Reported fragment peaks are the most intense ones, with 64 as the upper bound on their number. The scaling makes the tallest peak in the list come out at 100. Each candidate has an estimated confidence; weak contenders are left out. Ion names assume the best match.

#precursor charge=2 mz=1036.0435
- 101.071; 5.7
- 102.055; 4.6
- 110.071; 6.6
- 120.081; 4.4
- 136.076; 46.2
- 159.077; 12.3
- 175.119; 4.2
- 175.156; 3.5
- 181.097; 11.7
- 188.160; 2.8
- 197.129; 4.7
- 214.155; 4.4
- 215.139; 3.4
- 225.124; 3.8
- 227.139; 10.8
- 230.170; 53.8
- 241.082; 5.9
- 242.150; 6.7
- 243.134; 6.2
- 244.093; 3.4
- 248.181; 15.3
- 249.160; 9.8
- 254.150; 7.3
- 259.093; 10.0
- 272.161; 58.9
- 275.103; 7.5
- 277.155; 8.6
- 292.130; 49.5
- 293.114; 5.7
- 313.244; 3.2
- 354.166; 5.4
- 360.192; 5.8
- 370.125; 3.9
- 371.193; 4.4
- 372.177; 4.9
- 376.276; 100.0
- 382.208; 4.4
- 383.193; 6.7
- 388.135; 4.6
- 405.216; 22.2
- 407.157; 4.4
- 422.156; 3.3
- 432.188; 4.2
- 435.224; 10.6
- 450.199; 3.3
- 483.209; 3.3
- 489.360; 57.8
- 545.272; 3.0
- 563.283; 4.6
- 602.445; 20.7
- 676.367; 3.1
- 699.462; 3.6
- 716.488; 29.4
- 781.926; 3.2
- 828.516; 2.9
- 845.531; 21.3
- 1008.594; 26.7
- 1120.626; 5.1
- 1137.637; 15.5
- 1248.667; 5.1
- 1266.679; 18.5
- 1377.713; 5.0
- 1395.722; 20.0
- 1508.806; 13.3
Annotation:
  101.071 immonium Q
  102.055 immonium E
  136.076 immonium Y
  159.077 b2+
  214.155 int. QL-CO
  215.139 int. LE-CO
  225.124 int. LE-H2O
  230.170 tag ion
  241.082 int. EE-H2O
  242.150 int. QL
  243.134 int. LE
  244.093 int. EN
  249.160 int. IY-CO
  254.150 b3-H2O+
  259.093 int. EE
  272.161 b3+
  275.103 int. EY-H2O
  277.155 int. IY
  292.130 int. YQ
  293.114 int. EY
  354.166 int. LEE-H2O
  370.125 int. EEE-H2O
  371.193 int. QLE
  372.177 int. LEE
  376.276 y1+
  388.135 int. EEE
  405.216 int. IYQ
  407.157 int. YEN
  422.156 int. EEY
  435.224 b4+
  489.360 y2+
  545.272 b5-H2O+
  563.283 b5+
  602.445 y3+
  676.367 b6+
  699.462 y4-NH3+
  716.488 y4+
  845.531 y5+
  1008.594 y6+
  1137.637 y7+
  1248.667 y8-H2O+
  1266.679 y8+
  1377.713 y9-H2O+
  1395.722 y9+
  1508.806 y10+
Matches:
- SAIYQLEEEYENLLK[+229.1629] | confident, 99%
Precursor mass error: +0.0 ppm | Explained intensity: 87% | Cleavages seen: 13 of 14 | Protein match: Desmoplakin (DSP, P15924) | Taxon: Homo sapiens

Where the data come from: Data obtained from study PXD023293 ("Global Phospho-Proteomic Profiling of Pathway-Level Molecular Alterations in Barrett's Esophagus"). Origin (species): Homo sapiens. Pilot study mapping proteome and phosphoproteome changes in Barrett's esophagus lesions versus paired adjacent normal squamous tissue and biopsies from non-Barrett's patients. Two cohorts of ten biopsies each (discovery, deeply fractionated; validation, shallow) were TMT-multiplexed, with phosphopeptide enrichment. Recorded for this sample: material: esophageal biopsy; multiplexed: Barrett's esophagus, paired adjacent normal and non-Barrett's control biopsies. Proteins were subjected to digestion with trypsin. Instrument for these spectra: Q Exactive HF-X. Peaks come from MaxQuant's processed lists, in which most multiply charged fragments are given as 1+.